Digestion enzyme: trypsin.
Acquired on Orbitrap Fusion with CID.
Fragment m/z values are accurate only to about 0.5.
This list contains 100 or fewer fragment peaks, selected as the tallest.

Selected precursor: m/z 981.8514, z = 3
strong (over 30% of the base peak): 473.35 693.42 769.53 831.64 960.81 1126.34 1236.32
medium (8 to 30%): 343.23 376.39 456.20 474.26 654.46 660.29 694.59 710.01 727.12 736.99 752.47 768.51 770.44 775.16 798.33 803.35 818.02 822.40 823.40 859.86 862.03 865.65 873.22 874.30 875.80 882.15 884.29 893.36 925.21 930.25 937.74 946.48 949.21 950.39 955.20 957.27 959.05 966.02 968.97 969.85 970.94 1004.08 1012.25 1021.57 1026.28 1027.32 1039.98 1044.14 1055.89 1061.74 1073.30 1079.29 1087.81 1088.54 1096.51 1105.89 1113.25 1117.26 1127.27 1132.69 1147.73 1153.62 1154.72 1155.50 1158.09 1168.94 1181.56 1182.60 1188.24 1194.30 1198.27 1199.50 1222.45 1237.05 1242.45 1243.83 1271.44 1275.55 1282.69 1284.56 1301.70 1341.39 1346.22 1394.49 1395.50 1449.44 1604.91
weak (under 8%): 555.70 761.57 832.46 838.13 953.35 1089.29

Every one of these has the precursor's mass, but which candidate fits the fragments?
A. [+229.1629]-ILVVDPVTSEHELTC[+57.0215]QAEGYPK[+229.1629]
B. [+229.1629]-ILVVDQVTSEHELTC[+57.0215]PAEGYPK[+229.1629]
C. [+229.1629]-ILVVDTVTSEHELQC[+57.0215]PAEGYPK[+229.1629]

Which one? A, [+229.1629]-ILVVDPVTSEHELTC[+57.0215]QAEGYPK[+229.1629]. b and y ions matched: 28 for A, 17 for B and 20 for C.

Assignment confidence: 99%
Identified fragments:
- b1, 343.23
- y2, 473.35
- y2 iso1, 474.26
- b4, 654.46
- y4, 693.42
- y4 iso1, 694.59
- b5, 769.53
- b5 iso1, 770.44
- b12^2+, 775.16
- b13^2+ or y12^2+, 831.64
- b14^2+, 882.15
- y6, 893.36
- y7, 1021.57
- b16^2+, 1026.28
- y16^2+, 1039.98
- b17^2+, 1061.74
- b18-H2O^2+, 1117.26
- b18^2+, 1126.34
- b9, 1153.62
- b19^2+, 1154.72
- y8, 1181.56
- y8 iso1, 1182.60
- b20^2+, 1236.32
- y9, 1282.69
- b21^2+, 1284.56